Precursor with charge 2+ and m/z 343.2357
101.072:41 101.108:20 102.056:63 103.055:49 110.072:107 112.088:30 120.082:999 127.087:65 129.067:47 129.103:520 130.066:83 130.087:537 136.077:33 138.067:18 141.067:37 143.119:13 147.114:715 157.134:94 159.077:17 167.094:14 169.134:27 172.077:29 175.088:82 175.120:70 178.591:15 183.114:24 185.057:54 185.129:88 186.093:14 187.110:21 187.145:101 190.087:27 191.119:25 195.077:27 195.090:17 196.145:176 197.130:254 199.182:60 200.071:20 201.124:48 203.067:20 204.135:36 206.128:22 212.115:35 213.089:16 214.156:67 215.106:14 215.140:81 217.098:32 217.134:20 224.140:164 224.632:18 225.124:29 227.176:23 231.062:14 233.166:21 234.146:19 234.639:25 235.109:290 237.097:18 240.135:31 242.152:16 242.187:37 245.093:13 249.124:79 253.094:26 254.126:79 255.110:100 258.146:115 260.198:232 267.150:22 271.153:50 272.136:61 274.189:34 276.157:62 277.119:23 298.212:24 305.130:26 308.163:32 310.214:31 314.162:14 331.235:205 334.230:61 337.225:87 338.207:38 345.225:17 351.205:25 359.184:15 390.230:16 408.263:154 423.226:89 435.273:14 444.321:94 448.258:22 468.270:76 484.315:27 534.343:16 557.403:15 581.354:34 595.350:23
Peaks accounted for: 147.114 = y1 | 260.198 = y2 | 444.321 = y4 | 185.129 = b2 | 242.152 = b3 | 129.103 = y1-H2O | 130.087 = y1-NH3 | 242.187 = y2-H2O | 484.315 = y5-NH3 | 224.140 = b3-H2O | 408.263 = b5-H2O | 157.134 = a2 | 214.156 = a3 | 334.230 = parent-H2O++ | 298.212 = internal AII | 101.108 = immonium K
Best match: ALGAIIK [0.70]
Measured neutral mass: 684.457 Da

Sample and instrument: The material is from Candida albicans. Conditions of this sample: material: isolated mitochondria; extract: FASP trypsin digest. Protein digestion was performed with trypsin. Instrument: LTQ Orbitrap Elite (fragmentation by HCD).